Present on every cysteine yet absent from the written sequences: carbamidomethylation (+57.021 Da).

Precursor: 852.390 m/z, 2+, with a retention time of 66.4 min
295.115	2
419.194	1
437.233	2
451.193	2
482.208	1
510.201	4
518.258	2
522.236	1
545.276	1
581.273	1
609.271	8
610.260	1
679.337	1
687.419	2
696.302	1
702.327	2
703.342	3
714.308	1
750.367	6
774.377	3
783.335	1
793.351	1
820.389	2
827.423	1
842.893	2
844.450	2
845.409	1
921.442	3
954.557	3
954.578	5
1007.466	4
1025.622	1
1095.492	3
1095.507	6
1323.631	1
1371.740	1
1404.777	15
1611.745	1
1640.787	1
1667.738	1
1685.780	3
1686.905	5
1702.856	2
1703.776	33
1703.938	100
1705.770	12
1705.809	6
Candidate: M(+15.99)FSGAVSSFANAVDER
How sure: fairly high
Competing matches: n/a
Mods: oxidation on M1 | Molecular formula: C72H110N20O26S | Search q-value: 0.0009 | Cleavage: one end was not made by the enzyme
Assignments: 1703.776 is parent | 609.271 is b6 | 1095.507 is y10 | 510.201 is b5 | 774.377 is y7 | 703.342 is y6 | 921.442 is y8 | 820.389 is parent-CH4SO++ | 295.115 is b2 | 518.258 is y4 | 545.276 is b6-CH4SO | 419.194 is y3 | 581.273 is a6 | 696.302 is b7 | 482.208 is a5 | 783.335 is b8

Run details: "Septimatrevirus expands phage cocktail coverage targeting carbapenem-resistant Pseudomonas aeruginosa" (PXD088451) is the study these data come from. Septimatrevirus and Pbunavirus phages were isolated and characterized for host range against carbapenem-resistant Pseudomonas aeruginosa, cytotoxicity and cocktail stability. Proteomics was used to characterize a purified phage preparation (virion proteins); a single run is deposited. Proteins were digested with trypsin. Spectra were acquired on timsTOF HT.